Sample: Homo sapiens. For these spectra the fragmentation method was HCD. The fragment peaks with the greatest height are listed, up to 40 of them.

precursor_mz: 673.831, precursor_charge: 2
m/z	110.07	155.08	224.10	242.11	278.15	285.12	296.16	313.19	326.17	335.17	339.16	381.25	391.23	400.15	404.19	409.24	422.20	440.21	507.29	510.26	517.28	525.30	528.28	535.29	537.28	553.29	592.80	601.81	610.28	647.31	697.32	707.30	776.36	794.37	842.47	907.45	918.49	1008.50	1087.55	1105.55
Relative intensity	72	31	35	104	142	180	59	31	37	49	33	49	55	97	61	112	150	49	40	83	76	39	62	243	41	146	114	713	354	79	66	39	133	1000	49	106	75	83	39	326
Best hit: SGPPTIPSPLDHE
Estimated confidence: 99%
Calculated mass: 1345.6514 Da
Intensity explained: 87%
Protein: Reticulon-1 (RTN1, Q16799)
Taxon: Homo sapiens
Neutral mass: 1345.647 Da
Order not shown by the fragments: S1-G2, P9-L10, H12-E13
Peak annotations: H immonium (110.07), internal GP (155.08), b3-H2O (224.10), b3 (242.11), internal PPT-H2O (278.15), y2 (285.12), internal PPT (296.16), internal PLD (326.17), b4 (339.16), y3 (400.15), internal PPTI (409.24), b5-H2O (422.20), b5 (440.21), internal PSPLD (510.26), a6 (525.30), b6-H2O (535.29), b6 (553.29), y11-H2O++ (592.80), y11++ (601.81), y5 (610.28), internal PSPLDH (647.31), y6 (697.32), y7-H2O (776.36), y7 (794.37), y8 (907.45), y9 (1008.50), y10 (1105.55)